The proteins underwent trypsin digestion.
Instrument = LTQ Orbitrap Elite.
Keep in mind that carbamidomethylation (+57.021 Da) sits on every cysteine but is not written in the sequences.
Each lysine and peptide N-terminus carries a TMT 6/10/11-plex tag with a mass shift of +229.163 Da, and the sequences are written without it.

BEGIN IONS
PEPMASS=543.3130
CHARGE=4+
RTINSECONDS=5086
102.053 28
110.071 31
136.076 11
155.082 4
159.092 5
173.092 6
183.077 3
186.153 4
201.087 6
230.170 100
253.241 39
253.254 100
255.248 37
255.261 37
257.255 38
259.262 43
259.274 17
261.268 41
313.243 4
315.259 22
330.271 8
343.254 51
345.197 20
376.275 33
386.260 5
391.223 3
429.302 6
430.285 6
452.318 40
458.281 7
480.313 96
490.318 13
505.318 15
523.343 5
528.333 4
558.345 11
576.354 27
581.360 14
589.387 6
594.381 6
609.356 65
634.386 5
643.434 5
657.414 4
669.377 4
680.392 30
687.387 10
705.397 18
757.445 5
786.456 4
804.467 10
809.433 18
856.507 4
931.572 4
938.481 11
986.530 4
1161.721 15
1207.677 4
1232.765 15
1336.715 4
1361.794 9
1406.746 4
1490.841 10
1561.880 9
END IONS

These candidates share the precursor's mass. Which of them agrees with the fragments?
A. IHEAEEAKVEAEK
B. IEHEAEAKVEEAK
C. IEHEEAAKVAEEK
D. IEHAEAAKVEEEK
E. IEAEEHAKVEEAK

The answer is A, IHEAEEAKVEAEK. The b and y ion matches total 17 for A, 13 for B, 11 for C, 9 for D and 9 for E.

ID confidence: secure
Peak identities: 110.071 = H immonium | 173.092 = int(EA-CO) | 183.077 = int(EA-H2O) | 201.087 = int(EA) | 230.170 = tag ion | 315.259 = a(1) | 343.254 = b(1) | 376.275 = y(1) | 391.223 = y(10)^4 | 429.302 = int(AK) | 452.318 = a(2) | 480.313 = b(2) | 505.318 = y(2) | 558.345 = y(3)-H2O | 576.354 = y(3) | 581.360 = y(6)^2 | 609.356 = b(3) | 657.414 = int(EAKV) | 680.392 = b(4) | 687.387 = y(4)-H2O | 705.397 = y(4) | 786.456 = y(5)-H2O | 804.467 = y(5) | 809.433 = b(5) | 938.481 = b(6) | 1161.721 = y(6) | 1232.765 = y(7) | 1361.794 = y(8) | 1490.841 = y(9) | 1561.880 = y(10)